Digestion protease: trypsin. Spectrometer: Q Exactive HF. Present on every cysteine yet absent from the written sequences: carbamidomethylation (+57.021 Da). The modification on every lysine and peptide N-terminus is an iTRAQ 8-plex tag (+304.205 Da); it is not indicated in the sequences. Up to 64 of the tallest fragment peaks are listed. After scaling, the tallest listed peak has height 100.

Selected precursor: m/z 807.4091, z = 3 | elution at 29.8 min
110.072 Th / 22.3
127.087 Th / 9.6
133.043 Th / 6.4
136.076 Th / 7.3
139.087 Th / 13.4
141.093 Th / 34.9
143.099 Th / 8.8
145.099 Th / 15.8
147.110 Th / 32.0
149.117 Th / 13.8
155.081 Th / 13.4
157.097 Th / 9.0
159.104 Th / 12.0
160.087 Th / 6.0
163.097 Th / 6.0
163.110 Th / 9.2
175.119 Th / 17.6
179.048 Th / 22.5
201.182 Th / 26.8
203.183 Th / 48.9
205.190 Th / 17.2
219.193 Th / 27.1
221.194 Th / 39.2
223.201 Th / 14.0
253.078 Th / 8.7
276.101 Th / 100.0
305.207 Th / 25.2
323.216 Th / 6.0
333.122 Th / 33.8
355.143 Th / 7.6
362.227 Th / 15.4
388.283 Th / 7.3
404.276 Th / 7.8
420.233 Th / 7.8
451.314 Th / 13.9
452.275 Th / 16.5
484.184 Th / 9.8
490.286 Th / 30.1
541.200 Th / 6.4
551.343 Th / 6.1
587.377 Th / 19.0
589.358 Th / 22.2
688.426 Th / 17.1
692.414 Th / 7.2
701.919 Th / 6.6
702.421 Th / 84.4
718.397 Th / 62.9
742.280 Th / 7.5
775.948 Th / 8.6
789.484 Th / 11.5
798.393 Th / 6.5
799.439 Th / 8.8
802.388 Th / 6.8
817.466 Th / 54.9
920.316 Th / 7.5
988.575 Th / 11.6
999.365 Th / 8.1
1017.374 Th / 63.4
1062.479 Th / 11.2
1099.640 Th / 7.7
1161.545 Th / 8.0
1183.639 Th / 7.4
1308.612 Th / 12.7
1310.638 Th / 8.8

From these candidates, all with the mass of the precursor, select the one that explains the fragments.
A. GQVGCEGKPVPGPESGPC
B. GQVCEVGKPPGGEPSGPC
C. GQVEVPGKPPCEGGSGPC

C fits best. Looking at matched b and y ions, we get 6 for A, 6 for B and 12 for C.

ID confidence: 99%
Identified fragments: 127.087 = int(PG-CO) | 133.043 = C(cam) immonium | 155.081 = int(PG) | 179.048 = y1 | 276.101 = y2 | 333.122 = y3 | 355.143 = int(PPC) | 362.227 = b1 | 484.184 = int(PPCE) | 490.286 = b2 | 541.200 = int(PPCEG) | 587.377 = int(PGK) | 589.358 = b3 | 702.421 = b8^2 | 718.397 = b4 | 802.388 = y13^2 | 817.466 = b5 | 920.316 = y9 | 999.365 = y10-H2O | 1017.374 = y10